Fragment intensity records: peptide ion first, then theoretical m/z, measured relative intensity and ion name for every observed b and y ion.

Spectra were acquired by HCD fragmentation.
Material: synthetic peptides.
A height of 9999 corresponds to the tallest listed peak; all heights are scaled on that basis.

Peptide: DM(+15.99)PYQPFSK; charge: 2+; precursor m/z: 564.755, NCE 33
147.113|691 "y_1"
234.145|1833 "y_2"
263.070|2588 "b_2"
360.122|82 "b_3"
381.213|575 "y_3"
433.724|1896 "y_7(2+)"
478.266|9872 "y_4"
523.186|76 "b_4"
606.325|834 "y_5"
769.388|1546 "y_6"
866.441|9999 "y_7"

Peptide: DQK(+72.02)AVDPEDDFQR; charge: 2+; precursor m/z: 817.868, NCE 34
175.119|1538 "y_1"
244.093|1207 "b_2"
444.209|4250 "b_3"
450.246|1304 "y_3"
515.246|796 "b_4"
565.273|1219 "y_4"
680.300|559 "y_5"
809.342|199 "y_6"
906.395|9999 "y_7"
1021.422|2103 "y_8"
1120.491|1410 "y_9"
1191.528|1697 "y_10"
1391.644|237 "y_11"

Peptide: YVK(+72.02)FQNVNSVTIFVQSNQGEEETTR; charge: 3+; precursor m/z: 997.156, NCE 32
175.119|6415 "y_1"
189.111|301 "y_3(2+)"
263.139|1395 "b_2"
276.167|469 "y_2"
377.214|2551 "y_3"
426.716|196 "b_6(2+)"
463.255|8246 "b_3"
475.215|125 "y_8(2+)"
476.250|2624 "b_7(2+)"
506.257|2846 "y_4"
533.272|576 "b_8(2+)"
576.788|4138 "b_9(2+)"
610.324|3806 "b_4"
635.299|2306 "y_5"
639.781|1025 "y_11(2+)"
676.846|1968 "b_11(2+)"
689.316|820 "y_12(2+)"
733.388|280 "b_12(2+)"
764.342|1485 "y_6"
821.364|8061 "y_7"
852.425|884 "b_6"
919.450|467 "y_16(2+)"
949.422|2044 "y_8"
951.493|5195 "b_7"
1063.465|5815 "y_9"
1065.536|1932 "b_8"
1113.563|186 "b_19(2+)"
1150.497|9999 "y_10"
1152.568|3984 "b_9"
1251.637|167 "b_10"
1278.556|4135 "y_11"
1352.684|1481 "b_11"
1377.624|2127 "y_12"
1408.175|284 "b_24(2+)"
1465.769|181 "b_12"
1524.693|3108 "y_13"
1738.824|149 "y_15"

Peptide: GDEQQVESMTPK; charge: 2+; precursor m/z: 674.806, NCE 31
147.113|8520 "y_1"
173.056|2751 "b_2"
244.166|8520 "y_2"
302.098|3520 "b_3"
345.213|3672 "y_3"
396.202|1157 "y_7(2+)"
430.157|1703 "b_4"
476.254|863 "y_4"
558.215|1174 "b_5"
563.286|3542 "y_5"
588.782|273 "y_10(2+)"
646.295|31 "y_11(2+)"
692.328|4765 "y_6"
786.326|93 "b_7"
791.397|9999 "y_7"
873.358|564 "b_8"
919.455|3296 "y_8"
1004.399|171 "b_9"
1047.514|610 "y_9"
1176.557|1520 "y_10"
1202.499|87 "b_11"

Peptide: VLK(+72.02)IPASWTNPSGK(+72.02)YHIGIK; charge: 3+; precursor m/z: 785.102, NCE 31
147.113|1146 "y_1"
213.160|1227 "b_2"
260.197|271 "y_2"
317.218|1467 "y_3"
365.716|35 "y_6(2+)"
391.245|56 "b_7(2+)"
413.276|9999 "b_3"
430.302|742 "y_4"
526.360|850 "b_4"
537.801|128 "y_9(2+)"
567.361|446 "y_5"
586.327|805 "y_10(2+)"
623.413|91 "b_5"
643.349|353 "y_11(2+)"
693.872|25 "y_12(2+)"
730.425|404 "y_6"
781.482|85 "b_7"
786.912|156 "y_13(2+)"
812.441|26 "b_14(2+)"
830.428|624 "y_14(2+)"
865.947|118 "y_15(2+)"
914.473|3632 "y_16(2+)"
930.541|195 "y_7"
962.502|242 "b_16(2+)"
967.561|26 "b_8"
971.015|883 "y_17(2+)"
987.562|700 "y_8"
1071.073|78 "y_18(2+)"
1074.594|404 "y_9"
1171.647|3779 "y_10"
1285.690|1002 "y_11"
1366.737|10 "b_12"
1386.738|981 "y_12"
1572.817|98 "y_13"
1659.849|108 "y_14"
1827.939|32 "y_16"